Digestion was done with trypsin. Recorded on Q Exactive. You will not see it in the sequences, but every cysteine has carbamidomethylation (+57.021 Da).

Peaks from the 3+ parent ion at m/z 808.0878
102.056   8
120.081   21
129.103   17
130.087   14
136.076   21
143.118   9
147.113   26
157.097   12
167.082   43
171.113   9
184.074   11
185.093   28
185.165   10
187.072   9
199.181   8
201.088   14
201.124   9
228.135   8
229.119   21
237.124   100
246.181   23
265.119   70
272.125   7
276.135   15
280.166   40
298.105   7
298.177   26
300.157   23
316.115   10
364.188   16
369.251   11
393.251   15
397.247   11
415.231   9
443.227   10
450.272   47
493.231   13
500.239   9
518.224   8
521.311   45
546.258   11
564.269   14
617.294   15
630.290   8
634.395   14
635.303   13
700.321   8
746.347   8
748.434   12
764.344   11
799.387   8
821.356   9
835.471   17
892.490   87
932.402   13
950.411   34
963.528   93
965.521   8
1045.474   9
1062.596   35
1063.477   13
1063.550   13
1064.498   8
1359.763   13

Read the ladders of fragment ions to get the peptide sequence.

The neutral mass of the precursor (m/z 808.0878, 3+) is 2421.242 Da.

y-ion ladder, read starting at the C-terminus, from H2O plus a proton (19.018):
y1 147.113: +128.095 = K
y2 246.181: +99.068 = V
y3 393.251: +147.070 = F
y4 450.272: +57.021 = G
y5 521.311: +71.039 = A
y6 634.395: +113.084 = L/I
y7 748.434: +114.039 = N
y8 835.471: +87.037 = S
y9 892.490: +57.019 = G
y10 963.528: +71.038 = A
y11 1062.596: +99.068 = V
y(n) 1359.763: +297.167 = a gap, not read here
Difference between MH+ and the last y ion: 1062.49 = a gap, not read here

The b ions, taken from the N-terminus, build up from a proton (1.007):
b2 265.119: +264.112 = possibly T + Y (order not shown)
b3 364.188: +99.069 = V
b4 493.231: +129.043 = E
b5 564.269: +71.038 = A
b6 635.303: +71.034 = A
b7 764.344: +129.041 = E
b(n) 950.411: +186.067 = possibly W, or A + D, or E + G (order not shown)

Across the two ladders, b 950.411 to the complement of y 1359.763: 113.08 = L/I

So far the sequence reads (264.112 Da)VEAAE(186.067 Da)L(297.167 Da)VAGSNLAGFVK, with masses in place of the unread parts. Any L could be I.

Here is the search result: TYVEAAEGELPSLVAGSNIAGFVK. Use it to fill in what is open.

TY accounts for the 264.112 gap (calc. 264.111).
GE accounts for the 186.067 gap (calc. 186.064).
PSL accounts for the 297.167 gap (calc. 297.169).
Its calculated mass is 2421.243 Da, and the precursor gives 2421.242.

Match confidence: almost certain
Interpreted peaks:
* 102.056 = immonium E
* 120.081 = immonium F
* 129.103 = y1-H2O
* 130.087 = y1-NH3
* 136.076 = immonium Y
* 143.118 = int. VA-CO
* 147.113 = y1
* 157.097 = int. PS-CO
* 167.082 = int. PS-H2O
* 171.113 = int. VA
* 185.093 = int. PS
* 187.072 = int. EG
* 201.088 = int. EA
* 201.124 = int. SL
* 228.135 = int. NI
* 229.119 = int. VE
* 237.124 = a2
* 246.181 = y2
* 265.119 = b2
* 272.125 = int. EAA
* 276.135 = int. AGF
* 280.166 = int. LPS-H2O
* 298.105 = int. EGE-H2O
* 298.177 = int. LPS
* 300.157 = int. VEA
* 316.115 = int. EGE
* 364.188 = b3
* 393.251 = y3
* 397.247 = int. PSLV
* 450.272 = y4
* 493.231 = b4
* 521.311 = y5
* 546.258 = b5-H2O
* 564.269 = b5
* 617.294 = b6-H2O
* 634.395 = y6
* 635.303 = b6
* 748.434 = y7
* 764.344 = b7
* 835.471 = y8
* 892.490 = y9
* 932.402 = b9-H2O
* 950.411 = b9
* 963.528 = y10
* 965.521 = y20²⁺
* 1045.474 = b10-H2O
* 1062.596 = y11
* 1359.763 = y14